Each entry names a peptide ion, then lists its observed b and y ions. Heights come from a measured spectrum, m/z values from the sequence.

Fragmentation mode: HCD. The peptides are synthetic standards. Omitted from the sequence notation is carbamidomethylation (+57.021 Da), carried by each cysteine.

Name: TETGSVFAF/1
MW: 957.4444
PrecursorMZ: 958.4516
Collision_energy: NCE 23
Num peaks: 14
231.098 37 b(2)
237.123 35 y(2)
332.145 32 b(3)
384.192 105 y(3)
389.167 79 b(4)
476.199 185 b(5)
483.260 121 y(4)
570.292 44 y(5)
575.267 923 b(6)
627.314 84 y(6)
722.336 756 b(7)
728.361 416 y(7)
793.373 999 b(8)
857.404 12 y(8)

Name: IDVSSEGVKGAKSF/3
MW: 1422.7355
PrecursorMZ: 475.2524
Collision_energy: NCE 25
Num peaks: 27
166.086 54 y(1)
229.118 551 b(2)
253.118 141 y(2)
319.187 10 y(6)++
328.187 38 b(3)
368.721 1 y(7)++
381.213 27 y(3)
397.232 28 y(8)++
415.219 7 b(4)
452.250 11 y(4)
461.753 21 y(9)++
505.269 154 y(10)++
509.272 45 y(5)
522.272 3 b(11)++
548.785 657 y(11)++
586.320 1 b(12)++
598.320 999 y(12)++
629.836 4 b(13)++
637.367 40 y(6)
655.833 970 y(13)++
736.435 6 y(7)
787.383 1 b(8)
793.457 35 y(8)
922.499 14 y(9)
1009.531 20 y(10)
1043.537 1 b(11)
1096.563 31 y(11)

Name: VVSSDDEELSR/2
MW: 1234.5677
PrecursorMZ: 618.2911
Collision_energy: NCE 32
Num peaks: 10
175.119 112 y(1)
199.144 256 b(2)
373.208 36 b(4)
504.278 60 y(4)
633.320 110 y(5)
748.347 119 y(6)
863.374 121 y(7)
950.406 220 y(8)
1037.438 999 y(9)
1136.507 70 y(10)

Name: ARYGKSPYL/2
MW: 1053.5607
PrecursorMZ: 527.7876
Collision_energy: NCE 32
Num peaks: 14
132.102 173 y(1)
228.146 124 b(2)
295.165 294 y(2)
332.182 125 b(6)++
380.709 640 b(7)++
392.218 534 y(3)
462.240 999 b(8)++
479.250 115 y(4)
576.325 933 b(5)
663.357 883 b(6)
664.366 179 y(6)
760.410 94 b(7)
827.430 138 y(7)
923.473 90 b(8)

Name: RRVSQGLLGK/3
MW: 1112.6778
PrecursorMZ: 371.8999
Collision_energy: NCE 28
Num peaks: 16
147.113 251 y(1)
157.108 12 b(2)++
204.134 309 y(2)
250.159 14 b(4)++
314.188 24 b(5)++
317.218 79 y(3)
342.699 396 b(6)++
351.711 15 y(7)++
399.241 999 b(7)++
430.302 12 y(4)
455.783 616 b(8)++
484.293 861 b(9)++
487.324 57 y(5)
499.310 14 b(4)
684.390 42 b(6)
797.474 119 b(7)

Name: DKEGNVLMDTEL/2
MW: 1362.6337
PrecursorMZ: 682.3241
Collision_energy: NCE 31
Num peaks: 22
132.102 759 y(1)
244.129 258 b(2)
261.145 256 y(2)
322.156 45 b(6)++
362.192 212 y(3)
373.172 185 b(3)
378.698 105 b(7)++
430.193 72 b(4)
444.218 36 b(8)++
477.219 71 y(4)
501.732 51 b(9)++
544.236 250 b(5)
552.255 220 b(10)++
608.260 305 y(5)
616.777 13 b(11)++
643.305 916 b(6)
721.344 143 y(6)
756.389 999 b(7)
887.429 625 b(8)
1002.456 542 b(9)
1103.504 305 b(10)
1232.546 319 b(11)

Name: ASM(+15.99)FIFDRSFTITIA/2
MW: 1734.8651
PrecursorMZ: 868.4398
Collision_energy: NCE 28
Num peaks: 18
203.139 737 y(2)
304.187 381 y(3)
306.112 342 b(3)
453.180 565 b(4)
566.264 394 b(5)
609.784 190 b(10)++
660.308 926 b(11)++
716.850 286 b(12)++
767.374 999 b(13)++
823.916 237 b(14)++
984.461 180 b(8)
1071.493 142 b(9)
1170.615 515 y(10)
1218.561 828 b(10)
1283.699 176 y(11)
1319.609 548 b(11)
1432.693 658 b(12)
1533.741 431 b(13)

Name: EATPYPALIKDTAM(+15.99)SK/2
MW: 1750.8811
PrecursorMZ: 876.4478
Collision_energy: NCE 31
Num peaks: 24
147.113 22 y(1)
201.087 225 b(2)
234.145 96 y(2)
302.135 170 b(3)
381.180 150 y(3)
452.217 27 y(4)
511.781 29 y(9)++
547.300 53 y(10)++
553.265 163 y(5)
562.251 64 b(5)
595.826 999 y(11)++
600.319 22 b(11)++
668.292 157 y(6)
677.358 146 y(12)++
725.884 777 y(13)++
730.341 31 b(7)
776.408 249 y(14)++
796.387 279 y(7)
843.425 29 b(8)
909.471 216 y(8)
1093.592 106 y(10)
1190.645 937 y(11)
1353.708 74 y(12)
1450.761 197 y(13)

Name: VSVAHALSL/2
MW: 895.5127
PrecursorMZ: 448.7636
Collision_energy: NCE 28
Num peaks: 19
110.071 54 imm(H)
132.102 454 y(1)
187.108 450 b(2)
219.134 720 y(2)
283.158 58 b(6)++
332.218 13 y(3)
339.700 17 b(7)++
355.713 26 y(7)++
383.216 25 b(8)++
399.229 18 y(8)++
403.255 19 y(4)
494.272 105 b(5)
540.314 181 y(5)
565.309 397 b(6)
611.351 236 y(6)
678.393 383 b(7)
710.420 481 y(7)
765.425 261 b(8)
797.452 999 y(8)

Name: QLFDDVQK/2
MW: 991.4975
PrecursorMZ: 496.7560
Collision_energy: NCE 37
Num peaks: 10
147.113 579 y(1)
242.150 122 b(2)
275.171 720 y(2)
374.240 486 y(3)
376.185 83 y(6)++
389.218 27 b(3)
489.267 587 y(4)
604.294 999 y(5)
751.362 876 y(6)
864.446 112 y(7)

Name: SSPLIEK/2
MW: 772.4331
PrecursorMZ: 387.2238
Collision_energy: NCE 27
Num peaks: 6
147.113 999 y(1)
276.155 375 y(2)
385.208 124 b(4)
389.239 731 y(3)
498.292 340 b(5)
627.335 412 b(6)